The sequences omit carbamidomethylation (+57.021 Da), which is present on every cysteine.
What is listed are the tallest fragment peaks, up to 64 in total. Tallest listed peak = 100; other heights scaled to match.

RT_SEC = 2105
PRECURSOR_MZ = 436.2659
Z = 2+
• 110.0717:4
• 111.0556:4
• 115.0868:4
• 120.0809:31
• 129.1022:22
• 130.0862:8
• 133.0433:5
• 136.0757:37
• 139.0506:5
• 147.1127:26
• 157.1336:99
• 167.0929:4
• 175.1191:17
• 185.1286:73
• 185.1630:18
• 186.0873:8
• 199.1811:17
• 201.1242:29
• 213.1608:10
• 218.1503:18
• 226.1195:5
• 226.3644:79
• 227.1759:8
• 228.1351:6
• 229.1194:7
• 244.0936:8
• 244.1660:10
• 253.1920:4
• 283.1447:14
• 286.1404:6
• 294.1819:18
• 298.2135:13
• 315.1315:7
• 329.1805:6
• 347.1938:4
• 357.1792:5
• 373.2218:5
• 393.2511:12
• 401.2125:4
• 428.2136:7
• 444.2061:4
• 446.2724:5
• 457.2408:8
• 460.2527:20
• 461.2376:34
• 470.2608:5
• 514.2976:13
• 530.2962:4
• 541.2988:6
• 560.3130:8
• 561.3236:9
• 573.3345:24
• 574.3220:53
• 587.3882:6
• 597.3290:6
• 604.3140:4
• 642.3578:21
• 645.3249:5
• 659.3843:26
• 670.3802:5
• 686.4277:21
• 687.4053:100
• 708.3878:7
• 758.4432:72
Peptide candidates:
  LALLNEAK - secure
Mods: none
Chemical formula: C39H70N10O12
Error: -0.3 ppm
Cleavages seen: 7 of 7
Protein match: Rapamycin-insensitive companion of mTOR (RICTOR, Q6R327)
Measured neutral mass: 870.517 Da
Order taken from the database: none
What each peak is: 129.1022 [y1-H2O]; 130.0862 [y1-NH3]; 147.1127 [y1]; 157.1336 [a2]; 185.1286 [b2]; 199.1811 [int LL-CO]; 201.1242 [y2-NH3]; 218.1503 [y2]; 227.1759 [int LL]; 228.1351 [int LN]; 244.0936 [int NE]; 298.2135 [b3]; 315.1315 [int NEA]; 329.1805 [y3-H2O]; 347.1938 [y3]; 357.1792 [int LNE]; 428.2136 [int LNEA]; 444.2061 [y4-NH3]; 461.2376 [y4]; 470.2608 [int LLNE]; 574.3220 [y5]; 670.3802 [y6-NH3]; 687.4053 [y6]; 758.4432 [y7]

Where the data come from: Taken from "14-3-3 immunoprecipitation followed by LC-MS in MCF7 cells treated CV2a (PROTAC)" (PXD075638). The sample comes from Homo sapiens. The sample: strain: MCF7; material: cells; extract: pan-14-3-3 immunoprecipitation. Digestion was done with trypsin. Mass spectrometer Orbitrap Exploris 480, fragmentation HCD.